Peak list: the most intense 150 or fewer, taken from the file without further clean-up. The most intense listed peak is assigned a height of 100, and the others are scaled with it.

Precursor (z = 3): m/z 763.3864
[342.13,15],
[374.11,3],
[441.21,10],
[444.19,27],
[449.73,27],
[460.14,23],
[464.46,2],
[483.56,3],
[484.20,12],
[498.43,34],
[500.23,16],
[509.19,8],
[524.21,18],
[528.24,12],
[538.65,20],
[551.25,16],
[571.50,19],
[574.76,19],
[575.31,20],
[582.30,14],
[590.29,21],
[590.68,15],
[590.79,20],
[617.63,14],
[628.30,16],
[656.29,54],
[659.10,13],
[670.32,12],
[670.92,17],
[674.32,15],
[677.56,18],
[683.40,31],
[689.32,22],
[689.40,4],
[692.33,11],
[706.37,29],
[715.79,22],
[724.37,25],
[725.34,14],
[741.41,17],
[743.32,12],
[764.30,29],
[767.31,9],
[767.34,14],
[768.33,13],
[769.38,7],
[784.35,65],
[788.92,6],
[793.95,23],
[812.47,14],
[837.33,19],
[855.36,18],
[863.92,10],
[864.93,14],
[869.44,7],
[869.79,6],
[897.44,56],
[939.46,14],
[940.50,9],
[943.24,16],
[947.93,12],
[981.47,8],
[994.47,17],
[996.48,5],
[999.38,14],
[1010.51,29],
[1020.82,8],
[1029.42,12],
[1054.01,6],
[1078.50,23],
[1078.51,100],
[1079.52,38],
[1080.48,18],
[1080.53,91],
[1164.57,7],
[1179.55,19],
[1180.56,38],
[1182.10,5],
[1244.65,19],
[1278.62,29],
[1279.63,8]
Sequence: QAAEQGAQIIVTPEDALYGWK (85%)
Mods: none
Elemental formula: C103H158N26O33
Precursor error: -4.8 ppm
Intensity explained: 38%
Backbone bonds with an ion: 9 of 20
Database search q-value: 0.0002
Measured neutral mass: 2287.137 Da
Fragment assignments: y9 1078.51 | y20++ 1080.53 | b8 784.35 | b9 897.44 | b7 656.29 | y9 M+1 1079.52 | y11 1278.62 | b10 1010.51 | y10++ 590.29 | y10++ M+1 590.79 | y10 1179.55 | a7 628.30 | PED internal 342.13 | b8-NH3 767.34 | b5 528.24 | y11 M+1 1279.63 | y8 981.47 | a9 869.44

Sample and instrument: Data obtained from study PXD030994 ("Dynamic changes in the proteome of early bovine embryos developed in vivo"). The sample derives from Bos taurus. Experimental condition: strain: Holstein (donor dams); material: pooled embryos; setting: developed in vivo; time: blastocyst. The proteins were cleaved with trypsin. Instrument used: timsTOF Pro.